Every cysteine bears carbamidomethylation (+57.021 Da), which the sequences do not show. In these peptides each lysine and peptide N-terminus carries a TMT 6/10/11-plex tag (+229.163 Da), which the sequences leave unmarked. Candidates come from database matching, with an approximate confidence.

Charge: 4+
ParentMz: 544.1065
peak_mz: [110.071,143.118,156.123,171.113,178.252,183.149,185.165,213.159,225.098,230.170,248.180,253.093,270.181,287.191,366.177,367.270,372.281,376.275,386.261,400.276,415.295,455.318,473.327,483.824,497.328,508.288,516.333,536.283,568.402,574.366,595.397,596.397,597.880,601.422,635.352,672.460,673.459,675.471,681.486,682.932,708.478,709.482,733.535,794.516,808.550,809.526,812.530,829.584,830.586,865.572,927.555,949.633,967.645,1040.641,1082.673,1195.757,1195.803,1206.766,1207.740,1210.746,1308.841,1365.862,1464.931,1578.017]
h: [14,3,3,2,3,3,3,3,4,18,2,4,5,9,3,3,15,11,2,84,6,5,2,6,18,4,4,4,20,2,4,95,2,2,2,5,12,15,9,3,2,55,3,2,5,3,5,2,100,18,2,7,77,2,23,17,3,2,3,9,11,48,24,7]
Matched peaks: [(110.071, "H immonium"), (143.118, "internal-GL-CO"), (171.113, "internal-GL"), (185.165, "internal-VL-CO"), (213.159, "internal-VL"), (225.098, "internal-DH-CO"), (230.170, "intact tag"), (253.093, "internal-DH"), (270.181, "internal-LVG"), (287.191, "b1"), (366.177, "internal-LDH"), (367.270, "y2++"), (372.281, "a2"), (376.275, "y1"), (400.276, "b2"), (455.318, "internal-PK"), (497.328, "b3"), (568.402, "a4"), (596.397, "b4"), (681.486, "a5"), (709.482, "b5"), (733.535, "y2"), (808.550, "b6"), (830.586, "y3"), (865.572, "b7"), (949.633, "y4-H2O"), (967.645, "y4"), (1082.673, "y5"), (1195.757, "y6"), (1206.766, "b10"), (1308.841, "y7"), (1365.862, "y8"), (1464.931, "y9"), (1578.017, "y10")]
Rank 1: GIPVLVGLLDHPKK
Probability correct: 99%
Next best: none close
Molecular formula: C94[13C]12H180N21[15N]3O23 | Calculated monoisotopic mass: 2172.3967 Da | Intensity explained: 86% | Bonds covered: 13 of 13 | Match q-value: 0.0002 | From protein: Catenin delta-1 (CTNND1, O60716) | Organism: Homo sapiens | Order not shown by the fragments: none

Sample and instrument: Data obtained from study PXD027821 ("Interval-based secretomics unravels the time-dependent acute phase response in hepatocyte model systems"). Taxonomy: Homo sapiens. Secretomes dried, processed by SP3, digested with trypsin/LysC, TMT-labelled, pooled, high-pH reversed-phase fractionated into 8 fractions; nanoLC C18 50 cm, DDA on Q Exactive Plus or Orbitrap Fusion Lumos. The peptides result from digestion with trypsin.